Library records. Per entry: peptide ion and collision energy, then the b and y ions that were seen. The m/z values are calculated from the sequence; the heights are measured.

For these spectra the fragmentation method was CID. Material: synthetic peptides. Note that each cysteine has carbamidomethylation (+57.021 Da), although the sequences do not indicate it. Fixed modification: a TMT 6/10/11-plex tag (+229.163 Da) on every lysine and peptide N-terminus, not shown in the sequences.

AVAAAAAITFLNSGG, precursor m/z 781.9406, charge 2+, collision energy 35
301.207|2 (b1),
334.136|5 (y4),
400.276|3 (b2),
447.220|10 (y5),
471.313|5 (b3),
542.350|5 (b4),
594.288|16 (y6),
613.387|8 (b5),
684.424|21 (b6),
695.336|75 (y7),
755.461|25 (b7),
808.420|13 (y8),
868.545|100 (b8),
879.457|11 (y9),
950.494|5 (y10),
969.593|28 (b9),
1021.531|3 (y11),
1092.568|5 (y12),
1116.661|5 (b10),
1163.605|3 (y13),
1229.745|18 (b11),
1262.674|2 (y14)

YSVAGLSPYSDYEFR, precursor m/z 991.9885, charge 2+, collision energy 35
322.187|29 (y2),
393.234|24 (b1),
451.230|3 (y3),
480.266|41 (b2),
579.334|47 (b3),
614.293|100 (y4),
650.371|51 (b4),
707.393|50 (b5),
729.320|5 (y5),
816.352|8 (y6),
820.477|69 (b6),
907.509|82 (b7),
979.416|3 (y7),
1004.561|1 (b8),
1076.468|67 (y8),
1163.500|67 (y9),
1167.625|10 (b9),
1254.657|5 (b10),
1276.584|20 (y10),
1333.606|57 (y11),
1369.684|84 (b11),
1404.643|52 (y12),
1503.711|14 (y13),
1532.747|5 (b12),
1590.743|33 (y14),
1661.790|29 (b13),
1808.858|10 (b14)

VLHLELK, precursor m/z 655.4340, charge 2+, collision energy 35
329.239|77 (b1),
376.276|50 (y1),
411.258|1 (b5++),
434.776|12 (y5++),
442.323|89 (b2),
489.360|80 (y2),
491.318|14 (y6++),
579.382|81 (b3),
618.402|82 (y3),
692.466|44 (b4),
731.486|84 (y4),
821.508|57 (b5),
868.545|100 (y5),
934.592|26 (b6),
981.629|81 (y6)

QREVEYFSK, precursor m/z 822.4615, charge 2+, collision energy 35
358.229|10 (b1),
376.276|24 (y1),
436.245|2 (b5++),
463.308|33 (y2),
514.330|18 (b2),
591.311|4 (b7++),
610.376|27 (y3),
634.827|2 (b8++),
643.372|34 (b3),
742.441|12 (b4),
773.440|100 (y4),
871.484|82 (b5),
902.482|20 (y5),
1001.551|30 (y6),
1034.547|16 (b6),
1130.593|35 (y7),
1181.615|20 (b7),
1268.647|15 (b8),
1286.694|40 (y8)

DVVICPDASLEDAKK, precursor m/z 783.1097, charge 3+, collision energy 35
345.197|32 (b1),
367.270|3 (y2++),
376.276|25 (y1),
402.789|86 (y3++),
444.266|27 (b2),
460.302|14 (y4++),
524.824|4 (y5++),
543.334|43 (b3),
581.366|10 (y6++),
624.882|10 (y7++),
656.418|42 (b4),
660.400|100 (y8++),
717.914|8 (y9++),
733.534|11 (y2),
766.440|50 (y10++),
804.571|18 (y3),
816.449|39 (b5),
846.456|46 (y11++),
902.998|42 (y12++),
913.501|2 (b6),
919.598|16 (y4),
952.532|31 (y13++),
986.527|20 (b14++),
1002.066|31 (y14++),
1028.528|47 (b7),
1048.640|16 (y5),
1099.566|6 (b8),
1161.724|7 (y6),
1186.598|3 (b9),
1248.756|5 (y7),
1299.682|3 (b10),
1319.793|4 (y8),
1428.724|4 (b11),
1531.873|9 (y10),
1543.751|23 (b12),
1614.788|1 (b13),
1691.904|3 (y11)

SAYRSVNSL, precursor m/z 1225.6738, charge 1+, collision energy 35
388.239|24 (b2),
551.303|50 (b3),
675.378|12 (y6),
707.404|89 (b4),
794.436|21 (b5),
838.442|22 (y7),
893.504|25 (b6),
909.479|32 (y8),
1007.547|67 (b7),
1094.579|100 (b8)

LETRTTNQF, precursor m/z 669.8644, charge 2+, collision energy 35
294.145|3 (y2),
343.254|37 (b1),
365.226|12 (b4++),
383.696|2 (y6++),
408.188|3 (y3),
415.750|5 (b5++),
434.220|2 (y7++),
466.274|8 (b6++),
472.297|86 (b2),
509.235|11 (y4),
523.296|49 (b7++),
573.345|95 (b3),
587.325|58 (b8++),
610.283|5 (y5),
729.446|9 (b4),
766.384|9 (y6),
830.493|2 (b5),
867.432|100 (y7),
931.541|5 (b6),
996.474|42 (y8),
1045.584|9 (b7),
1173.642|2 (b8)

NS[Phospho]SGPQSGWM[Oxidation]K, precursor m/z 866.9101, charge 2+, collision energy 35
344.213|40 (b1),
376.276|69 (y1),
491.255|1 (y6++),
511.211|27 (b2),
523.311|16 (y2),
539.781|5 (y7++),
568.292|6 (y8++),
598.244|4 (b3),
655.265|45 (b4),
695.307|7 (y10++),
709.390|15 (y3),
752.318|16 (b5),
766.412|51 (y4),
853.444|51 (y5),
880.376|31 (b6),
967.408|12 (b7),
981.503|3 (y6),
1024.430|2 (b8),
1078.555|45 (y7),
1135.577|56 (y8),
1210.509|19 (b9),
1222.609|100 (y9),
1357.545|18 (b10),
1389.607|6 (y10)